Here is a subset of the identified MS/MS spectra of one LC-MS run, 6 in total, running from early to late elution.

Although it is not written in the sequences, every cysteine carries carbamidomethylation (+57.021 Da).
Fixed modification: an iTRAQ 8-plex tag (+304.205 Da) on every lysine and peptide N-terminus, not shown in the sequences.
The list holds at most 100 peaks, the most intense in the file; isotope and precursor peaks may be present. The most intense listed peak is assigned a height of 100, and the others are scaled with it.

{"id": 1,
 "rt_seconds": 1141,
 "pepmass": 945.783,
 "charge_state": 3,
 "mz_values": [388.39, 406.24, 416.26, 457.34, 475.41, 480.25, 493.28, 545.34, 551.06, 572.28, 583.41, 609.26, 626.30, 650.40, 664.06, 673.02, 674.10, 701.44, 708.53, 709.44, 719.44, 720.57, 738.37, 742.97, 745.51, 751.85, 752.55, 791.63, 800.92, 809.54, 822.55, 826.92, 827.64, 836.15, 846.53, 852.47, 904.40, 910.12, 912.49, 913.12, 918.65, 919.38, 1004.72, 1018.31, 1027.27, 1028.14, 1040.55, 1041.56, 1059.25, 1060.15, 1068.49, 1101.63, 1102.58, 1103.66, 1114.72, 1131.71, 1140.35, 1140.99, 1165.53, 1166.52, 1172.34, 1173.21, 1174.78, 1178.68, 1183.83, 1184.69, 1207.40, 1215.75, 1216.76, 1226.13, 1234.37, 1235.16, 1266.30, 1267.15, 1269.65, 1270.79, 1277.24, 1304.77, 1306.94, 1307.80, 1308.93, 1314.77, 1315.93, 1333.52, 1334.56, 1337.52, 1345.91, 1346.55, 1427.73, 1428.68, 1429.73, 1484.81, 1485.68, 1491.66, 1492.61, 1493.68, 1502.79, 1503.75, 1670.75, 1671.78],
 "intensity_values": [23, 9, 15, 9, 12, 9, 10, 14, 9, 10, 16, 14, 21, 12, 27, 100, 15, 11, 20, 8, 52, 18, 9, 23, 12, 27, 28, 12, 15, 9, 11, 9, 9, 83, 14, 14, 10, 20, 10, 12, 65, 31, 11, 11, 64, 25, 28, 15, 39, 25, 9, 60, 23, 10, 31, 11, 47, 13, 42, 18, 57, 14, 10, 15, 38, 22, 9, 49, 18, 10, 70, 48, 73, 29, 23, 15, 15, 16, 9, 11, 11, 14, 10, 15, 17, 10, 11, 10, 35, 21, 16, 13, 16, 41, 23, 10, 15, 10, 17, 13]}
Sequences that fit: {"TSPEPQREDASPAPGTTAEEAM[Oxidation]SR": 0.99}
Cleavages seen: 14 of 23
Fragment assignments: b1 406.24; y4 480.25; b2 493.28; b7 2+ 551.06; b3-H2O 572.28; y11 2+ 583.41; y5 609.26; b9 2+ 673.02; b4-H2O 701.44; b10 2+ 708.53; b4 719.44; b4 M+1 720.57; y6 738.37; b11 2+ 751.85; y7 809.54; b13 2+ 836.15; b15 2+ 913.12; y20 2+ 1059.25; y10 1068.49; y11 1165.53; y11 M+1 1166.52; y22 2+ 1172.34; b20 2+ 1178.68; y23 2+ 1215.75; y13 1333.52; b11-H2O 1484.81; b11-NH3 1485.68; y15 1491.66; y15 M+1 1492.61; b11 1502.79; b11 M+1 1503.75; b13 1670.75; b13 M+1 1671.78

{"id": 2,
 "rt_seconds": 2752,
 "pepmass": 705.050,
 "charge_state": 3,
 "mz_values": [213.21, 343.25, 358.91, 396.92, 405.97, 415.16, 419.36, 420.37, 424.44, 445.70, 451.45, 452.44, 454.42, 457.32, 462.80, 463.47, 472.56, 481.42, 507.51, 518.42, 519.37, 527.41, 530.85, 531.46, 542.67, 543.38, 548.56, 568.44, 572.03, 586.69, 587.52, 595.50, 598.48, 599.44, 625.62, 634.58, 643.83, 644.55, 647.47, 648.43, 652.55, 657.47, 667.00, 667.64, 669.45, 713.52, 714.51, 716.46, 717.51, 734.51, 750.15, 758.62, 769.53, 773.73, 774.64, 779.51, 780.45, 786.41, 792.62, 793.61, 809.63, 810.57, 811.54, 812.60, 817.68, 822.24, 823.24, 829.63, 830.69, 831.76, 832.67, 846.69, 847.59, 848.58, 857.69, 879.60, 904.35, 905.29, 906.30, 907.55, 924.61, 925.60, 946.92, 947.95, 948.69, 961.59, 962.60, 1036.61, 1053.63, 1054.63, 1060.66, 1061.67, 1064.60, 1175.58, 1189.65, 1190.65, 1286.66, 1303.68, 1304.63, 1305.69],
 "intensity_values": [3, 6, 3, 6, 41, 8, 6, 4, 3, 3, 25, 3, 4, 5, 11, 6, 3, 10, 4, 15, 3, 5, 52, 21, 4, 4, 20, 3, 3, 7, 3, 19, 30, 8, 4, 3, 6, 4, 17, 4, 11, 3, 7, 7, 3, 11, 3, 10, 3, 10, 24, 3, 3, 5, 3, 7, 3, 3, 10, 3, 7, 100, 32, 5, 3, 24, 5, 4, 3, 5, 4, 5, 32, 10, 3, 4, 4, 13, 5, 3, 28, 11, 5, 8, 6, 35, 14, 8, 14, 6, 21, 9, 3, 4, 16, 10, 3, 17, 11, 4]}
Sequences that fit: {"NVESINVENPDFK": 0.99}
Cleavages seen: 12 of 12
Fragment assignments: y4 2+ 405.97; b1 419.36; y1 451.45; y1 M+1 452.44; y5 2+ 462.80; b6 2+ 481.42; b2 518.42; b2 M+1 519.37; y6 2+ 527.41; b7 2+ 530.85; b8 2+ 595.50; y2 598.48; y2 M+1 599.44; b3 647.47; b3 M+1 648.43; b9 2+ 652.55; y3 713.52; y3 M+1 714.51; b4-H2O 716.46; b4 734.51; y4-H2O 792.62; y4 810.57; y4 M+1 811.54; b5 847.59; b5 M+1 848.58; y5-NH3 907.55; y5 924.61; y5 M+1 925.60; b6 961.59; b6 M+1 962.60; y6-NH3 1036.61; y6 1053.63; y6 M+1 1054.63; b7 1060.66; b7 M+1 1061.67; b8 1189.65; b8 M+1 1190.65; b9 1303.68; b9 M+1 1304.63

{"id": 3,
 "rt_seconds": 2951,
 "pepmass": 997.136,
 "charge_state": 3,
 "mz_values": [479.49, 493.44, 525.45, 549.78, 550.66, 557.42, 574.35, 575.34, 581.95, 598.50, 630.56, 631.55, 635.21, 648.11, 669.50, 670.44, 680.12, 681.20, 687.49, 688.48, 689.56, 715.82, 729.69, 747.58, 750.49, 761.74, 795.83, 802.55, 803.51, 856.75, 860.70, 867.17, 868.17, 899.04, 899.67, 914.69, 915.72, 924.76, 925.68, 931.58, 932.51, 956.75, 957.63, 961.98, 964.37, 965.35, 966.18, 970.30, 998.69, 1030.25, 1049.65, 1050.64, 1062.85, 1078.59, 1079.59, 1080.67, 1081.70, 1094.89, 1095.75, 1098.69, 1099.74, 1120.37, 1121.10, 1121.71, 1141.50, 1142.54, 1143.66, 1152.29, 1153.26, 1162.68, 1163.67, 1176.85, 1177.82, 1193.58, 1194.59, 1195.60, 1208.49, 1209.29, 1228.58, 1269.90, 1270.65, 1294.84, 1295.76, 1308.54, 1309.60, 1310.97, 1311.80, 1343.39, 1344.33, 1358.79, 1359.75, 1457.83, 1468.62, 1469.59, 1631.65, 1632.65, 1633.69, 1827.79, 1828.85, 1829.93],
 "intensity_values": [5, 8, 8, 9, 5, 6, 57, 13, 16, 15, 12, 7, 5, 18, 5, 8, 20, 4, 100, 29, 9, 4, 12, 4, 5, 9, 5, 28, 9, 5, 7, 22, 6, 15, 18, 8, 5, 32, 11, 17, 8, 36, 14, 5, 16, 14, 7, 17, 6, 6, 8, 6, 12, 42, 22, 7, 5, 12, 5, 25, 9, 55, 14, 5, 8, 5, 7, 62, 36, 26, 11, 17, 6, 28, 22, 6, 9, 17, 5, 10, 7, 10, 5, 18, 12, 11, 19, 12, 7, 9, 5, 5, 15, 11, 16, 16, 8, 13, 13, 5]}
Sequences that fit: {"M[Oxidation]SRPQELPVYCDDFEDLPNTSR": 0.99}
Cleavages seen: 13 of 21
Fragment assignments: b6 2+ 525.45; y5-NH3 557.42; y5 574.35; y5 M+1 575.34; b7 2+ 581.95; b8 2+ 630.56; y6-H2O 669.50; y6-NH3 670.44; b9 2+ 680.12; y6 687.49; y6 M+1 688.48; b10 2+ 761.74; y7 802.55; y7 M+1 803.51; b12 2+ 899.04; y15 2+ 914.69; y8 931.58; y8 M+1 932.51; b13 2+ 956.75; y16-H2O 2+ 961.98; b14 2+ 1030.25; b6 1049.65; b6 M+1 1050.64; y9 1078.59; y9 M+1 1079.59; b15 2+ 1094.89; b16 2+ 1152.29; b7 1162.68; b7 M+1 1163.67; y10 1193.58; y10 M+1 1194.59; b17 2+ 1208.49; y21 2+ 1269.90; y11 1308.54; y11 M+1 1309.60; b9 1358.79; b9 M+1 1359.75; y12 1468.62; y12 M+1 1469.59; y13 1631.65; y13 M+1 1632.65; y15 1827.79; y15 M+1 1828.85

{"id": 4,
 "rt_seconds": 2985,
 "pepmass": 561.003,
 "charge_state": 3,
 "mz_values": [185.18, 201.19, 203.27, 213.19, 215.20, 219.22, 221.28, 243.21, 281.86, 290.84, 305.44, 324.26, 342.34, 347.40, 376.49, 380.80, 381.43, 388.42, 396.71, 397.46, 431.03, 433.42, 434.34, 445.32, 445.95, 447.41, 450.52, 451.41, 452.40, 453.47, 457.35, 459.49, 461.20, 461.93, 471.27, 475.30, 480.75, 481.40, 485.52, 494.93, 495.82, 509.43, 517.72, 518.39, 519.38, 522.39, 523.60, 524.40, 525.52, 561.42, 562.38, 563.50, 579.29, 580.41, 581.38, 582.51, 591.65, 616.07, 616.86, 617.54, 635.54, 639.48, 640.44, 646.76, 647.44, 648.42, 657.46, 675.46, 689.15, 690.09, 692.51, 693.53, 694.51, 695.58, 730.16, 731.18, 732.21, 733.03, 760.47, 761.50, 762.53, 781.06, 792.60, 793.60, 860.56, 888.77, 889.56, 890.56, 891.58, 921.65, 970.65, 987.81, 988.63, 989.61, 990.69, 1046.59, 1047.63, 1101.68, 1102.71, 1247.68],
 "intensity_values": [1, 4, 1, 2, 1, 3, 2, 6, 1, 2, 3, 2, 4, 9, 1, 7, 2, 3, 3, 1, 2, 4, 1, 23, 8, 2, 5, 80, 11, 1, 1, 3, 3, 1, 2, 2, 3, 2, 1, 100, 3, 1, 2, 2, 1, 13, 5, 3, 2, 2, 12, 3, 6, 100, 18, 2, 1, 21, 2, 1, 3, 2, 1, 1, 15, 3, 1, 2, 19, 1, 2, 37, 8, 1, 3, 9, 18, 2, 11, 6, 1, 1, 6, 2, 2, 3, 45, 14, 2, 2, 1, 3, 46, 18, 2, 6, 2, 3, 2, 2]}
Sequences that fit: {"QDVIEVIEK": 0.99}
Cleavages seen: 6 of 8
Fragment assignments: y3 2+ 347.40; b4 2+ 380.80; b5 2+ 445.32; y1 451.41; y1 M+1 452.40; b6 2+ 494.93; y2 580.41; y2 M+1 581.38; b8 2+ or y8-H2O 2+ 616.07; b3 647.44; b3 M+1 648.42; y3-H2O 675.46; y3 693.53; y3 M+1 694.51; b4 760.47; b4 M+1 761.50; y4 792.60; y4 M+1 793.60; b5 889.56; b5 M+1 890.56; y5 921.65; b6 988.63; b6 M+1 989.61; b7 1101.68; b7 M+1 1102.71

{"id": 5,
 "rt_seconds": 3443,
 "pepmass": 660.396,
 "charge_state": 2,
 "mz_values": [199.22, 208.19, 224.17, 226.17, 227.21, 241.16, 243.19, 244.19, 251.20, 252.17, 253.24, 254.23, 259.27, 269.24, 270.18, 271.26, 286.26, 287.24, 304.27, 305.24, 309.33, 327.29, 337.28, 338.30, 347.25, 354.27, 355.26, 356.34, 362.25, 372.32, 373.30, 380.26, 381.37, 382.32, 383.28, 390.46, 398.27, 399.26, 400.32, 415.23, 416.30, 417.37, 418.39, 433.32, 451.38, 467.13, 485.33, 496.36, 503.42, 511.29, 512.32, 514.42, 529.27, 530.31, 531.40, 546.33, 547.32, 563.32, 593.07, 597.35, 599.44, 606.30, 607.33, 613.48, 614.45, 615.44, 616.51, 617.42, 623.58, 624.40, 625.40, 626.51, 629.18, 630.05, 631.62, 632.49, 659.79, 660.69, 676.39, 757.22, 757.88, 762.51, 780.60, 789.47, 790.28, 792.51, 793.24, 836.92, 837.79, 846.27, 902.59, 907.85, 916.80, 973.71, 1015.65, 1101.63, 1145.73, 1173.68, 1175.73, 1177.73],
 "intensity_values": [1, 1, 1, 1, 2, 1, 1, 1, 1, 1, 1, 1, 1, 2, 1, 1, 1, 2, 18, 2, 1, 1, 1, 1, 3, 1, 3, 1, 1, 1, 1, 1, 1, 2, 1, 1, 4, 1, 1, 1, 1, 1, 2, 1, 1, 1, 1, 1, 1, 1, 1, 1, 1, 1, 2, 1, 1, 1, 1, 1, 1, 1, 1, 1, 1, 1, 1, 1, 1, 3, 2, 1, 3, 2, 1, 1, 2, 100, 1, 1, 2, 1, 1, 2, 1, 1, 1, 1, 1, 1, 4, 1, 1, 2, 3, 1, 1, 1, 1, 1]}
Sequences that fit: {"LIEELAATR": 0.90}
Cleavages seen: 3 of 8
Fragment assignments: y2-NH3 259.27; y3 347.25; y4-H2O 400.32; a2 503.42; y7 789.47; y7 M+1 790.28; b6 973.71; b8 1145.73

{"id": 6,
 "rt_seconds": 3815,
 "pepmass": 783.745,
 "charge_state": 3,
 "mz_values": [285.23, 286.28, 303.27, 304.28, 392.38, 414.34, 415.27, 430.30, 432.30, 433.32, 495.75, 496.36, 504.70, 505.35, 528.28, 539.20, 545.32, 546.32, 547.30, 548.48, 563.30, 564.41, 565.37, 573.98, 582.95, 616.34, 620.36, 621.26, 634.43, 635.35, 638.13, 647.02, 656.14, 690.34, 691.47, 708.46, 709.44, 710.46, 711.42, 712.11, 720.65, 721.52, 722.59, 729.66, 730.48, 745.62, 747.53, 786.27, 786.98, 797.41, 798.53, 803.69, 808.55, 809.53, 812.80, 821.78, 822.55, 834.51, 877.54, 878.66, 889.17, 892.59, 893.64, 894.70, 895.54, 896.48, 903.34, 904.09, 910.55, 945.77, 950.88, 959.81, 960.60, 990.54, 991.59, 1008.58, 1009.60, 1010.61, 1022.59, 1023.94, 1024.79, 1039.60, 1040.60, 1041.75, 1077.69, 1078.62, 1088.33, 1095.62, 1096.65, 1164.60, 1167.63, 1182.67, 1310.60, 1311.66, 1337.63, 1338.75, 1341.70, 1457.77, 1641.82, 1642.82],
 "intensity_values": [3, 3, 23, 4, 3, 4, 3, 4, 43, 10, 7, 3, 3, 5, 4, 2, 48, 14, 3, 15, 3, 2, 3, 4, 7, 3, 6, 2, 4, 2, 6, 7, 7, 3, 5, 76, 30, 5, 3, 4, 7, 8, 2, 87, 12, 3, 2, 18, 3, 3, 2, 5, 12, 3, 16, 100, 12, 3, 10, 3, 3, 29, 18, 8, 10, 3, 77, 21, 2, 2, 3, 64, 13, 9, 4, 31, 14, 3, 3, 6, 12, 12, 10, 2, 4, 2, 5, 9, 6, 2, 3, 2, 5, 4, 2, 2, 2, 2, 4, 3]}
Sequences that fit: {"SLDTSSLSSQFLAYIEQR": 0.99}
Cleavages seen: 16 of 17
Fragment assignments: y2-H2O 285.23; y2 303.27; b1 392.38; y3-H2O 414.34; y3 432.30; y3 M+1 433.32; b2 505.35; y4 545.32; y4 M+1 546.32; b8 2+ 548.48; b3 620.36; b3 M+1 621.26; y5-NH3 691.47; y5 708.46; y5 M+1 709.44; b4 721.52; b4 M+1 722.59; b11 2+ 729.66; b12 2+ 786.27; b5 808.55; b5 M+1 809.53; b13-H2O 2+ 812.80; b13 2+ 821.78; b6-H2O 877.54; b6-H2O M+1 878.66; y7 892.59; y7 M+1 893.64; b6 895.54; b6 M+1 896.48; b14 2+ 903.34; b15 2+ 959.81; b7-H2O 990.54; b7-H2O M+1 991.59; b7 1008.58; b7 M+1 1009.60; y8-NH3 1022.59; y8 1039.60; y8 M+1 1040.60; b8-H2O 1077.69; b8-H2O M+1 1078.62; b8 1095.62; b8 M+1 1096.65; y9 1167.63; b9 1182.67; y11 1341.70; b11 1457.77

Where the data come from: Taxon: Rattus rattus. Experimental condition: material: INS-1E insulinoma cells; strain: INS-1E. Proteins were digested with trypsin. MS/MS on LTQ Orbitrap Velos, fragmentation by CID. Fragment tolerance: 0.5 m/z.